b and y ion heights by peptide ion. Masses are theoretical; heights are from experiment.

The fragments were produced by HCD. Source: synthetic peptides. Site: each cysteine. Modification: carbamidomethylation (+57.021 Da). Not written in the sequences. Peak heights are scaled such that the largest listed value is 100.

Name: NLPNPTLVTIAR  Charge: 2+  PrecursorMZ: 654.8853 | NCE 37
  175.119, 10 "y1"
  228.134, 7 "b2"
  246.156, 4 "y2"
  325.187, 4 "b3"
  359.240, 5 "y3"
  435.774, 15 "y8++"
  460.288, 22 "y4"
  492.795, 1 "y9++"
  541.322, 2 "y10++"
  559.356, 28 "y5"
  672.440, 21 "y6"
  773.488, 15 "y7"
  870.541, 100 "y8"
  984.584, 13 "y9"
  1081.636, 46 "y10"

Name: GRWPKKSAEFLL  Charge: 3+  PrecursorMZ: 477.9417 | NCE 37
  132.102, 100 "y1"
  214.130, 26 "b2"
  245.186, 14 "y2"
  377.230, 8 "b6++"
  400.209, 30 "b3"
  404.234, 6 "y7++"
  456.264, 19 "b8++"
  497.262, 11 "b4"
  520.785, 59 "b9++"
  521.297, 13 "y4"
  594.320, 60 "b10++"
  625.357, 41 "b5"
  650.862, 10 "b11++"
  753.452, 16 "b6"
  911.521, 11 "b8"
  1040.564, 10 "b9"

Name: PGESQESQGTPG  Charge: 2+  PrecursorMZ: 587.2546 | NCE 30
  155.081, 4 "b2"
  173.092, 100 "y2"
  274.140, 2 "y3"
  284.124, 5 "b3"
  371.156, 2 "b4"
  499.215, 4 "b5"
  628.257, 9 "b6"
  715.289, 3 "b7"
  843.348, 6 "b8"
  900.369, 5 "b9"
  1001.417, 16 "b10"